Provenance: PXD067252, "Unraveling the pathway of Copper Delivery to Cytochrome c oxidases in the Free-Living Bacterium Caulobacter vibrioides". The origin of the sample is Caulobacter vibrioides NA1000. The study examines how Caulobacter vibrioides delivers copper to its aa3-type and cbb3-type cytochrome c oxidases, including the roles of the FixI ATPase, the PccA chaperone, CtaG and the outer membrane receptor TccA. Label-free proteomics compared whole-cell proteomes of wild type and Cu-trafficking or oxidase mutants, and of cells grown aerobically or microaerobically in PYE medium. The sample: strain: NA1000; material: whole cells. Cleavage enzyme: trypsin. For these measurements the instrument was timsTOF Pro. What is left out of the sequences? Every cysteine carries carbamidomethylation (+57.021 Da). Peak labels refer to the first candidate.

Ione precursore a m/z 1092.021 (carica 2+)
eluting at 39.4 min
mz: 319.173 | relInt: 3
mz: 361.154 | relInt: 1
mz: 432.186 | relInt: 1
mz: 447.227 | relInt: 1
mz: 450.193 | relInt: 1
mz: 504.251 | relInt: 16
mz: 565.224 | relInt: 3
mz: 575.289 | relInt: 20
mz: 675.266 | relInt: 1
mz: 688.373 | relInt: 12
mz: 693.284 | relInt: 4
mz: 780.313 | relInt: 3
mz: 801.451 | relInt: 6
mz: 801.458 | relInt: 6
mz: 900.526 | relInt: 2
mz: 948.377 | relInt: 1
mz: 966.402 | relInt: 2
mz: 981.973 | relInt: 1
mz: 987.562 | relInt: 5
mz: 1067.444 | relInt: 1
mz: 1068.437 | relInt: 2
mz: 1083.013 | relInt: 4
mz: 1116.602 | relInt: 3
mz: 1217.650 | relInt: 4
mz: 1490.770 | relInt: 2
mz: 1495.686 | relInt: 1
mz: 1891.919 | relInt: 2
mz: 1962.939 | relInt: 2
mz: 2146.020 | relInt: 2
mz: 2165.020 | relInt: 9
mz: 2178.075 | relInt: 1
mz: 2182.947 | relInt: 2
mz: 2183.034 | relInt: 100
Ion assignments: 319.173 y3; 361.154 b4-H2O; 432.186 b5-H2O; 447.227 y4; 450.193 b5; 504.251 y5; 565.224 b6; 575.289 y6; 675.266 b7-H2O; 688.373 y7; 693.284 b7; 780.313 b8; 801.458 y8; 900.526 y9; 948.377 b9-H2O; 966.402 b9; 981.973 y19++; 987.562 y10; 1067.444 b10; 1083.013 prec-H2O++; 1116.602 y11; 1217.650 y12; 1490.770 y14; 1495.686 b14; 1891.919 y18; 1962.939 y19; 2183.034 prec
Call: GYASADQSWTESVLLAGQSGR [confident]
Formula: C93H143N27O34; Monoisotopic mass: 2182.0291 Da; Explained intensity: 90%; Bonds covered: 16 of 20; Source protein: TonB-dependent outer membrane channel HutA (hutA, A0A0H3CA06); Precursor neutral mass: 2182.027 Da; Residues the ladder does not order: G1-Y2, S4-A5, S19-R21